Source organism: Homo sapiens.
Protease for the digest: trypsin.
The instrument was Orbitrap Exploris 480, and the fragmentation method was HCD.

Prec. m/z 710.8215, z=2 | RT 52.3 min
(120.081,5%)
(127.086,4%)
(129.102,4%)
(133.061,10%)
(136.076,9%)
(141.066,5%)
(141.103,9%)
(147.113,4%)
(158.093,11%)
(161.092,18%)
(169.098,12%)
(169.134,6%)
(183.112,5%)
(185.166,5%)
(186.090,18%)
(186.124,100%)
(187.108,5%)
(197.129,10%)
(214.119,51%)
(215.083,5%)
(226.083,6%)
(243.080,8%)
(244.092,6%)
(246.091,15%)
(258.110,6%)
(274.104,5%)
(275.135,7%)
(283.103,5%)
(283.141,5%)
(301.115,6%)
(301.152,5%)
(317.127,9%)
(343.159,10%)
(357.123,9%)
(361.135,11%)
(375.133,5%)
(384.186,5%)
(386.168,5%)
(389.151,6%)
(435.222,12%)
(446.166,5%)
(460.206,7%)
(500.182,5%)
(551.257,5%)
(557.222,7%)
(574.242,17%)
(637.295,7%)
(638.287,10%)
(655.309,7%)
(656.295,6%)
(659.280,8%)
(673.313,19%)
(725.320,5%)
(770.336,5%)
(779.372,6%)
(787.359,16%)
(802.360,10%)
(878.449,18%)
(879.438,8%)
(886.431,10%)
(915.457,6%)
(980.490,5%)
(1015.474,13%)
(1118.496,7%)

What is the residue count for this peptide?
14 residues.

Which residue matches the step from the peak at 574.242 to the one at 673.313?
The observed gap, 99.071, agrees with the residue mass of valine (V), 99.068.

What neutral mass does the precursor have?
Result 1419.628 Da; calc: (m/z − 1.00728) × 2.

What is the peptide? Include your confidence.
{"NVSTGDVNVEMNAA": "high"}

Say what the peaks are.
186.124 a2+
214.119 b2+
673.313 b7+
161.092 y2+
574.242 b6+
787.359 b8+
246.091 internal-MN
1015.474 b10+
169.098 internal-VS-H2O
361.135 internal-STGD
886.431 b9+
343.159 internal-NVE
317.127 internal-MNA
357.123 internal-EMN-H2O
557.222 b6-NH3+
655.309 b7-H2O+
275.135 y3+
656.295 b7-NH3+
389.151 y4-NH3+
258.110 y3-NH3+
770.336 b8-NH3+
187.108 internal-VS
274.104 internal-TGD
375.133 internal-EMN
386.168 internal-GDVN
301.152 b3+
283.141 b3-H2O+
384.186 b4-H2O+

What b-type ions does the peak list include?
b2, b3, b6, b7, b8, b9 and b10.

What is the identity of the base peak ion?
The peak at m/z 186.124 belongs to a2+, i.e. the first 2 residues (NV), charge 1+, minus CO.

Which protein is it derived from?
Keratin, type I cytoskeletal 10 (KRT10, P13645), residues 296 to 309.